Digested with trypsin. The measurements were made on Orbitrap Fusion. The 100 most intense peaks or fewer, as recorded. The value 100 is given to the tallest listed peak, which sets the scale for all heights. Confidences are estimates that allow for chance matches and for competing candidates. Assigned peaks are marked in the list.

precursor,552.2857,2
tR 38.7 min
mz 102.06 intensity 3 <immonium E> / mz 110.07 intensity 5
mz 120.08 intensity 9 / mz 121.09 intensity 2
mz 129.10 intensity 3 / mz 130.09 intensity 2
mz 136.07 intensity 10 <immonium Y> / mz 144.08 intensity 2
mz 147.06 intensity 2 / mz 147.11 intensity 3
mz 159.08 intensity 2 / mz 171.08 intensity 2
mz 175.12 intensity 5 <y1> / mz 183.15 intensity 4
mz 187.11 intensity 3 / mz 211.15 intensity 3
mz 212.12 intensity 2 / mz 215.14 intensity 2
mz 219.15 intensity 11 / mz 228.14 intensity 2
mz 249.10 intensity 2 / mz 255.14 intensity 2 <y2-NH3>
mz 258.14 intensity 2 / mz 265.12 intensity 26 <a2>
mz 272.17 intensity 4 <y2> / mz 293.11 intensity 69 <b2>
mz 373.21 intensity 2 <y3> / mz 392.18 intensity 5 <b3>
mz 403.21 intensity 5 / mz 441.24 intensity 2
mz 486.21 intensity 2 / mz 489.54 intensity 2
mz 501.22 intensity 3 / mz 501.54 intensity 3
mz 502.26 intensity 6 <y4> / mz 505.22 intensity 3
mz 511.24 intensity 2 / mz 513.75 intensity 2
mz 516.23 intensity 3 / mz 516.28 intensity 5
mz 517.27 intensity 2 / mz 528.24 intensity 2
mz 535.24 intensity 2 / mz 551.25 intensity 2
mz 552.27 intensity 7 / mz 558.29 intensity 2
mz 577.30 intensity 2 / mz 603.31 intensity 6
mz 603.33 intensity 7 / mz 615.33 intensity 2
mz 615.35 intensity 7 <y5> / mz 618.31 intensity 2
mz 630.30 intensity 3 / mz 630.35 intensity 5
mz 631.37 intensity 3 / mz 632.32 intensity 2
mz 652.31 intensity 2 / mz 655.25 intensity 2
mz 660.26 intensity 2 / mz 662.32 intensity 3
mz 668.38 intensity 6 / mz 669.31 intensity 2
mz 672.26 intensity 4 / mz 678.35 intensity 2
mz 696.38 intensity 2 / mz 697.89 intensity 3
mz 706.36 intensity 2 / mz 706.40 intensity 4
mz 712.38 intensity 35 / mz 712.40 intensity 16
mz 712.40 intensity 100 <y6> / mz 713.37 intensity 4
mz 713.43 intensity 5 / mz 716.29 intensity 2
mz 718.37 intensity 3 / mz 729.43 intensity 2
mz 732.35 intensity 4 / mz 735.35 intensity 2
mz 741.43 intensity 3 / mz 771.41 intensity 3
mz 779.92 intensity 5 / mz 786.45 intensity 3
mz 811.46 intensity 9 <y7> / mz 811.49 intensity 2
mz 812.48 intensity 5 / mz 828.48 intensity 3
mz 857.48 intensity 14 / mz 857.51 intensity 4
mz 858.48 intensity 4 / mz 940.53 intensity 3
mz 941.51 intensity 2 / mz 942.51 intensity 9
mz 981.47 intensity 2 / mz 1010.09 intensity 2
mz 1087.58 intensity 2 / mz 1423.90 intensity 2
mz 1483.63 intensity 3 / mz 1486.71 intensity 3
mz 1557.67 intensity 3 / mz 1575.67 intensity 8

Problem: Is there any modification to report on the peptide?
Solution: No.

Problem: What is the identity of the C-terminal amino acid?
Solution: R = arginine.

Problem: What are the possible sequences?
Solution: YEVPLETPR
ID confidence: 99%

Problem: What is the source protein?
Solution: Lysosomal alpha-glucosidase (GAA, A0A8I3B3T3, Pan troglodytes), residues 191 to 199.

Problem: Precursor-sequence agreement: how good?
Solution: The m/z should be 552.2902 in theory, so the error is -8.2 ppm.

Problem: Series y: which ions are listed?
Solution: y1, y2, y3, y4, y5, y6 and y7.